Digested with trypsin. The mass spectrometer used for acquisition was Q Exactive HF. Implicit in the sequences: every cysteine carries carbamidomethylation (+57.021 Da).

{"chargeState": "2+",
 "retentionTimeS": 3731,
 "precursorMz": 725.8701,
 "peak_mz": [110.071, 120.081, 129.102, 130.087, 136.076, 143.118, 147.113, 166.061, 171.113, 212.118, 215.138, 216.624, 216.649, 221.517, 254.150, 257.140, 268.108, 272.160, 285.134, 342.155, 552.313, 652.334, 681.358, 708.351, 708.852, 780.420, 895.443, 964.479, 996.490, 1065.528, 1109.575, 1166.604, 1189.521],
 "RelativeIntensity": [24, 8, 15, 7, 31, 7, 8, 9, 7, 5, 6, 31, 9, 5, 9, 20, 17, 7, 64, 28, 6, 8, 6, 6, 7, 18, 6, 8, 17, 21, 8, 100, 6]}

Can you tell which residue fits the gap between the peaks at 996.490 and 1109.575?
Observed difference: 113.085. Matching residue: leucine or isoleucine (L/I). Residue mass: 113.084.

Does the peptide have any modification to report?
Negative.

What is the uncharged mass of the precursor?
Neutral mass: 1449.726 Da; formula: (m/z − 1.00728) × 2.

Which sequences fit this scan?
1) FHGLTDVETIYR - 99%

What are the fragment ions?
1166.604 is y10; 285.134 is b2; 136.076 is Y immonium; 342.155 is b3; 110.071 is H immonium; 257.140 is a2; 780.420 is y6; 996.490 is y8; 254.150 is internal GLT-H2O; 1109.575 is y9; 120.081 is F immonium; 652.334 is y11^2; 143.118 is internal GL-CO; 272.160 is internal GLT; 171.113 is internal GL; 215.138 is internal LT; 895.443 is y7; 681.358 is y5; 552.313 is y4

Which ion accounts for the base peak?
Peak at m/z 1166.604, assigned y10: the last 10 residues (GLTDVETIYR), charge 1+.

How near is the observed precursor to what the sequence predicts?
Calc. m/z 725.8699, error +0.3 ppm.

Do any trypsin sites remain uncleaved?
No missed sites.

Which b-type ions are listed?
b2 and b3.